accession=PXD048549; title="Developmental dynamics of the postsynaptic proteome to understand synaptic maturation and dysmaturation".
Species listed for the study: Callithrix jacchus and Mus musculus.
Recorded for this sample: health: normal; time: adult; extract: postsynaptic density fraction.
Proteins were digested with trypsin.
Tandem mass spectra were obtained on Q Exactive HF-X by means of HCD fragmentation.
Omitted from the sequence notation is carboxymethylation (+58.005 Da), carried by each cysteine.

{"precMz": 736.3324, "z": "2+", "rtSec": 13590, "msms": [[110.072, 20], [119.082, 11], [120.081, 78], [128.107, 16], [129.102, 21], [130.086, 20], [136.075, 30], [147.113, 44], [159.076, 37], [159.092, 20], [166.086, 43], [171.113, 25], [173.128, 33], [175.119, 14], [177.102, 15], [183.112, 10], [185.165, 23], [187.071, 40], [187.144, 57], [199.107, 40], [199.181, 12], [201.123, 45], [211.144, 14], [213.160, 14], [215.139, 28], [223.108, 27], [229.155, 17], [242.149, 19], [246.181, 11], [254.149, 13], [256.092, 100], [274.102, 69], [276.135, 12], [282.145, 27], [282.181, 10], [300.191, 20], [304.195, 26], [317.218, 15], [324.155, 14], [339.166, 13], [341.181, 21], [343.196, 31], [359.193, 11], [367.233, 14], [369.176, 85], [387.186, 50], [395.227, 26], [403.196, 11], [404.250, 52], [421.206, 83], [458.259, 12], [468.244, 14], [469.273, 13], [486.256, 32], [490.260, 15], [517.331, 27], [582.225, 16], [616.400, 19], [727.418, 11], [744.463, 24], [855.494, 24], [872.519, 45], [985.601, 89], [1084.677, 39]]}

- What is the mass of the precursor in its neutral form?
  The value is 1470.650 Da, the product of (m/z − 1.00728) and 2.

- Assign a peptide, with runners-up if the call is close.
  * TIQFVDWCPTGF, 99%

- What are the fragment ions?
    421.206 y4
  120.081 imm F
  187.144 a2
  166.086 y1
  343.196 b3
  215.139 b2
  223.108 y2
  159.092 imm W
  582.225 y5
  490.260 b4
  324.155 y3
  403.196 y4-H2O

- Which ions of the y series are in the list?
  y1, y2, y3, y4 and y5.

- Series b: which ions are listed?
  b2, b3 and b4.

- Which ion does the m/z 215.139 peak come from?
  m/z 215.139 represents b2, namely the first 2 residues (TI), charge 1+.